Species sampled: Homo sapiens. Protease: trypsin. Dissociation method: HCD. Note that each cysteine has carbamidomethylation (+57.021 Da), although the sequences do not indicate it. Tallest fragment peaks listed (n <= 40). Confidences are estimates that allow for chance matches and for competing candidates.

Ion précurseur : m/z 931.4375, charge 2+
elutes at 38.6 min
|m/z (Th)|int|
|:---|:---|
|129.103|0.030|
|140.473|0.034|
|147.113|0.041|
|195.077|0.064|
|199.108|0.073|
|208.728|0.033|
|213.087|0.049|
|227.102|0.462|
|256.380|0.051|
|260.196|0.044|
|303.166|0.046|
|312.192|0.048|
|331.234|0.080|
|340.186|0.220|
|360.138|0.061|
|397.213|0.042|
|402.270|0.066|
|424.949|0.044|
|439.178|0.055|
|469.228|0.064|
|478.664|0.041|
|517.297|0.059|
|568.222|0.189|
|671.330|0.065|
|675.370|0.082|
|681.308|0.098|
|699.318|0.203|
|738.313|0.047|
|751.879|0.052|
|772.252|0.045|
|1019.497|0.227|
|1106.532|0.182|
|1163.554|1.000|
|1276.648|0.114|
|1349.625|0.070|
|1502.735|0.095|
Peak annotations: 147.113 (y1) | 260.196 (y2) | 331.234 (y3) | 402.270 (y4) | 517.297 (y5) | 675.370 (y7) | 1019.497 (y10) | 1106.532 (y11) | 1163.554 (y12) | 1276.648 (y13) | 1502.735 (y15) | 751.879 (y15(2+)) | 360.138 (b3) | 699.318 (b6) | 129.103 (y1-H2O) | 213.087 (b2-H2O) | 439.178 (b4-H2O) | 568.222 (b5-H2O) | 681.308 (b6-H2O) | 199.108 (Q[Deamidated]P-CO internal) | 227.102 (Q[Deamidated]P internal) | 340.186 (PEI internal) | 469.228 (Q[Deamidated]PEI internal)
Best match: ETQ[Deamidated]PEIGSSQESADAALK (99%)
Modifications: deamidation on Q3
Elemental formula: C76H124N20O34
Monoisotopic mass: 1860.8589 Da
Matched intensity: 85%
Protein: Beta-taxilin (TXLNB, Q8N3L3)
Protein's organism: Homo sapiens
Neutral mass: 1860.860 Da